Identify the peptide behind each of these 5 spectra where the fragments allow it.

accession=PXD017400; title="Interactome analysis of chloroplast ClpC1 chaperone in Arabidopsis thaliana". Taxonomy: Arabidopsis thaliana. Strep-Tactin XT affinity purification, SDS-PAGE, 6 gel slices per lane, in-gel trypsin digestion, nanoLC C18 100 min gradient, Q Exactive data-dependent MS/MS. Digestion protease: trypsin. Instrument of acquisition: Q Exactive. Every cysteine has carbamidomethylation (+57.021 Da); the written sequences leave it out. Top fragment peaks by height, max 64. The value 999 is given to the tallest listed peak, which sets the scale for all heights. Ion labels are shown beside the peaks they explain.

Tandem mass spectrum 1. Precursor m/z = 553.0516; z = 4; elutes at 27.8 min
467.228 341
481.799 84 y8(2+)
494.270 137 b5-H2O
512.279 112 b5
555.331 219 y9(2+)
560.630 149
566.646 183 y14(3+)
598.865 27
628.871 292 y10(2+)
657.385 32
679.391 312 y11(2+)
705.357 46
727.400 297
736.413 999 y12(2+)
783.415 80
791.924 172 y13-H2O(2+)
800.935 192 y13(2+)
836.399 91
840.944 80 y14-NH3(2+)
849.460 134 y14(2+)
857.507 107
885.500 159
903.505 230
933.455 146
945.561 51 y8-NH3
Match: QAVVNPENTFFSVKRFIGR (probable)
Calculated mass: 2208.1804 Da
Mass error: -1.4 ppm

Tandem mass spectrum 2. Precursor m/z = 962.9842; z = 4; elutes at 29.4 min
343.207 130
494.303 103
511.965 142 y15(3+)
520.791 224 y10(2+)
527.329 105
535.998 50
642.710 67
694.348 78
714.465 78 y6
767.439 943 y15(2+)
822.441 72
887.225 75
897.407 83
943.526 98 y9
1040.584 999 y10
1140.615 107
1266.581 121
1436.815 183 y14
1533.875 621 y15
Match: TIQFVDWCPTGFKCGINYQPPTVVPGGDLAKVQR (possible)

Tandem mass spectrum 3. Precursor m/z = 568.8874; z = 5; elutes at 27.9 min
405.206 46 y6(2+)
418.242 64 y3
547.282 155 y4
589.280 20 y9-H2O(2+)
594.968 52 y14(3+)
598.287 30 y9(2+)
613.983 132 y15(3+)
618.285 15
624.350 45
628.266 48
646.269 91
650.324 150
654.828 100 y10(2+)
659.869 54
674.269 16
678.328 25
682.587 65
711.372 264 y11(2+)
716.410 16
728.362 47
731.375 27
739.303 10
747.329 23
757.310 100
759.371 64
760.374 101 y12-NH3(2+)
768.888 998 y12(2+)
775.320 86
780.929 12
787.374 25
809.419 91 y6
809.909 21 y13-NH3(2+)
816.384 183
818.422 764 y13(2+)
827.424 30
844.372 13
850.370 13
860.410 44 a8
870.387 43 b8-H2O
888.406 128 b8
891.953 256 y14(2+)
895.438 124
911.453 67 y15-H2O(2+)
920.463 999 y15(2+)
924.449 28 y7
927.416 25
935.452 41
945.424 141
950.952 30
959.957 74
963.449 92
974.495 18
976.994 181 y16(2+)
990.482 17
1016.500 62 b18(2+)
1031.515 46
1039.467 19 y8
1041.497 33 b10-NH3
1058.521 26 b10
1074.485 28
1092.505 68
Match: LEGDRESTLGFVDLLRDDYVEKDR (confident)
Calculated mass: 2839.3988 Da
Mass error: +0.6 ppm

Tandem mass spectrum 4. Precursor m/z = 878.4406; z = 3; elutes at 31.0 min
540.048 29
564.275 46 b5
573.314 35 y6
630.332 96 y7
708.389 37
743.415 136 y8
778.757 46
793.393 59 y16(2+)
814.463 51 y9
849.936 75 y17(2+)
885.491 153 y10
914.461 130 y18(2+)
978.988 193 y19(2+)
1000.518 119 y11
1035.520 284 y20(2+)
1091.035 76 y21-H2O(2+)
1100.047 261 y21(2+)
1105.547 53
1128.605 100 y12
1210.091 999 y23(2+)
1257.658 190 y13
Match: TLGYELEEIAEQEKDAALGNGGLGR (confident)
Calculated mass: 2632.2980 Da
Mass error: +0.7 ppm

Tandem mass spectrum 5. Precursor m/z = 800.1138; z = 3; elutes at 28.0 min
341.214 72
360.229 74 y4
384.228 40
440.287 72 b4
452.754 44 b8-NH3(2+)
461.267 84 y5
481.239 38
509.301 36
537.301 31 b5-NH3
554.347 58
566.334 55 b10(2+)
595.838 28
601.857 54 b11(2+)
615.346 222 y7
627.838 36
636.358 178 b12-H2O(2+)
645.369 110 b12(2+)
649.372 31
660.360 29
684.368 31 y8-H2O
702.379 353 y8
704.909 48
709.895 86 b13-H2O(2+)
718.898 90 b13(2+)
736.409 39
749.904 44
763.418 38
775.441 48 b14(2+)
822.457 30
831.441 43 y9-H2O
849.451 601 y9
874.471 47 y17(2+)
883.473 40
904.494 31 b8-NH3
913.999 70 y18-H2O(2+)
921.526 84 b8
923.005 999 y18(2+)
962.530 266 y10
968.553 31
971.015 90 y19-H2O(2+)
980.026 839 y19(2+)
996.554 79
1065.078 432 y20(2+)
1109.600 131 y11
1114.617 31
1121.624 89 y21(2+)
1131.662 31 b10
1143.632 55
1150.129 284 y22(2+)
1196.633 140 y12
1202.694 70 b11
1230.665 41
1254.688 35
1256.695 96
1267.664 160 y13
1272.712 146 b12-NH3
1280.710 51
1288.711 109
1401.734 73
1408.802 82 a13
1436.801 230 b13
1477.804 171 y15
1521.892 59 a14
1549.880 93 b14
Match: VGLK[+42.0106]NPNRPIASFIFSGPTGVGK (confident)
Calculated mass: 2397.3169 Da
Mass error: +1.1 ppm